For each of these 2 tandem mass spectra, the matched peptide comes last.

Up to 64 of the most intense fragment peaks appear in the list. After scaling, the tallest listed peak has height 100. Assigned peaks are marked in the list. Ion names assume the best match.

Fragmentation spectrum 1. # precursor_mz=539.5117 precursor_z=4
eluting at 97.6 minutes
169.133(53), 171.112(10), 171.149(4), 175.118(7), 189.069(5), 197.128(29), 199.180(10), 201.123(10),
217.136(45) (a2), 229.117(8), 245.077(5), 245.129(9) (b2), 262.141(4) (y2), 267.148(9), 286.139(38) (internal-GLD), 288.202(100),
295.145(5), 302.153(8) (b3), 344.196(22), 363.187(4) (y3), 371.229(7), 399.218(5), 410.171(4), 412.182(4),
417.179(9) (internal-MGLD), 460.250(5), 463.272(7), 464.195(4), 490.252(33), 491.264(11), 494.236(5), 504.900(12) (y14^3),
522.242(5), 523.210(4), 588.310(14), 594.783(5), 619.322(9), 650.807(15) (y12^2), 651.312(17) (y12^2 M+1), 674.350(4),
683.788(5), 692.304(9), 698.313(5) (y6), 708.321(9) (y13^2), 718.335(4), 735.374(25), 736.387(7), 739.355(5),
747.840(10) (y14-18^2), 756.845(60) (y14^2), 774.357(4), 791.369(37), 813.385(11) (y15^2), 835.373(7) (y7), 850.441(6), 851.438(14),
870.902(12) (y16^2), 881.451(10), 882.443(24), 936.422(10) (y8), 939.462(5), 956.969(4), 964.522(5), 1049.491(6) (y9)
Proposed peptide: IMGLDLPDGGHLTHGFMTDK (confident, 99%)
Calculated monoisotopic mass: 2154.0238 Da
Share of listed intensity explained: 34%
Cleavages seen: 13 of 19
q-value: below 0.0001
Precursor neutral mass: 2154.018 Da
Order not shown by the fragments: I1-M2, G9-H11, G15-M17, D19-K20

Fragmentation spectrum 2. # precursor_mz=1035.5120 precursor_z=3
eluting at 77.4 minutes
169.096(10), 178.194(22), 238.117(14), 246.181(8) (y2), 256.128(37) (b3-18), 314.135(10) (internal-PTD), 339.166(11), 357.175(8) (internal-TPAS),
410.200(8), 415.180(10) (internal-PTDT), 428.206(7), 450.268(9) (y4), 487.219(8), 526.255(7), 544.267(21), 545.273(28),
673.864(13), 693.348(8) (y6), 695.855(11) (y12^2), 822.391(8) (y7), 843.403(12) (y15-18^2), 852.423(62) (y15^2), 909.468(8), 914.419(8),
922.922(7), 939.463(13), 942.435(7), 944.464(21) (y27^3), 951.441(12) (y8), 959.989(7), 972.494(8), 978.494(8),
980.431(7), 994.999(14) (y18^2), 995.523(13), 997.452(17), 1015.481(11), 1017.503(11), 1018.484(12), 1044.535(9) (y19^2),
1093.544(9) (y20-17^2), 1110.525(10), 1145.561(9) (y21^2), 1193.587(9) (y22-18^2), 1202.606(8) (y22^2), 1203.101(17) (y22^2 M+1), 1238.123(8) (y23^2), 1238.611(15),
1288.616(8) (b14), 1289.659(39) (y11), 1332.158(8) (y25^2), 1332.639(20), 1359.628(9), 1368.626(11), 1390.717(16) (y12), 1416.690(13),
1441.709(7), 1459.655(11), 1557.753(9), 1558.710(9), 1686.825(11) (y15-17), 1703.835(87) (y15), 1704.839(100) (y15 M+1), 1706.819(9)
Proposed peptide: ATTPASTANSDVATIPTDTPLKEENEGFVK (confident, 99%)
Calculated monoisotopic mass: 3103.5197 Da
Share of listed intensity explained: 58%
Cleavages seen: 16 of 29
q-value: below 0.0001
Precursor neutral mass: 3103.514 Da
Order not shown by the fragments: A1-T3, P4-A5, S6-T7, S10-D11, A13-T14, P16-D18, P20-K22, N25-E26, G27-F28, V29-K30

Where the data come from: Sampled organism(s): Homo sapiens. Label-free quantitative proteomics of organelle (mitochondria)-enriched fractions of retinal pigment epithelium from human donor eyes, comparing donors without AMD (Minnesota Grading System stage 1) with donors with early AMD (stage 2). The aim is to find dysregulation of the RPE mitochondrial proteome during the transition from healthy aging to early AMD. The sample: material: retinal pigment epithelium, organelle-enriched fraction; clinical group: early AMD (Minnesota Grading System stage 2). Peptides were produced with trypsin as the protease. Instrument used: Orbitrap Fusion Lumos.